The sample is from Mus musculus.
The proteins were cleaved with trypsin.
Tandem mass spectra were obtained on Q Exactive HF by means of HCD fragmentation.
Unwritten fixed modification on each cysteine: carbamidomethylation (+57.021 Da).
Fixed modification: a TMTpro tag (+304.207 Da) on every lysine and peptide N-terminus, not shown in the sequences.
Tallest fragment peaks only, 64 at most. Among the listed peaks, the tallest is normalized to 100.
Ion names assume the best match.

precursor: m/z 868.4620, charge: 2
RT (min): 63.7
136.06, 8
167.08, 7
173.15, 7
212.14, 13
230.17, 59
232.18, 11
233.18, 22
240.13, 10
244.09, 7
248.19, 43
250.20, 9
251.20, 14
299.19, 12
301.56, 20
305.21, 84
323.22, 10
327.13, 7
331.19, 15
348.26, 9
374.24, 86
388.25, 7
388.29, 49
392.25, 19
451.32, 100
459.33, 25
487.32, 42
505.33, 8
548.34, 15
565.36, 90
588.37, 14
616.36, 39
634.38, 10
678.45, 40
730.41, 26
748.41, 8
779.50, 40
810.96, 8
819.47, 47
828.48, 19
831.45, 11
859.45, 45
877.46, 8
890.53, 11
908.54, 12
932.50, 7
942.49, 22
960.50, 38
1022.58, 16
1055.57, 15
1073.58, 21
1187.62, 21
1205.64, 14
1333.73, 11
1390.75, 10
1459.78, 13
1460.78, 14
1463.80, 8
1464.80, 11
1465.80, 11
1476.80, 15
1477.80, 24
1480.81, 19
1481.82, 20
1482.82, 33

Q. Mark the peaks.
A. 451.32 (y1 +K), 565.36 (y2 +N), 678.45 (y3 +L), 779.50 (y4 +T), 908.54 (y5 +E), 1022.58 (y6 +N), 548.34 (y2-NH3), 890.53 (y5-H2O), 487.32 (b2-H3PO4), 616.36 (b3-H3PO4), 730.41 (b4-H3PO4), 960.50 (b6-H3PO4), 1073.58 (b7-H3PO4), 1187.62 (b8-H3PO4), 819.47 (precursor-H3PO4++), 859.45 (precursor-H2O++), 244.09 (internal-EN), 305.21 (whole tag)

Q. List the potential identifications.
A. S[Phospho]LENETLNK (0.99)

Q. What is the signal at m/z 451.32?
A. m/z 451.32 represents y1, namely the last residue (K), charge 1+.

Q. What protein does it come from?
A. Eukaryotic translation initiation factor 4B (Eif4b, Q8BGD9), residues 445 to 453.

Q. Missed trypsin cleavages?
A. No, none.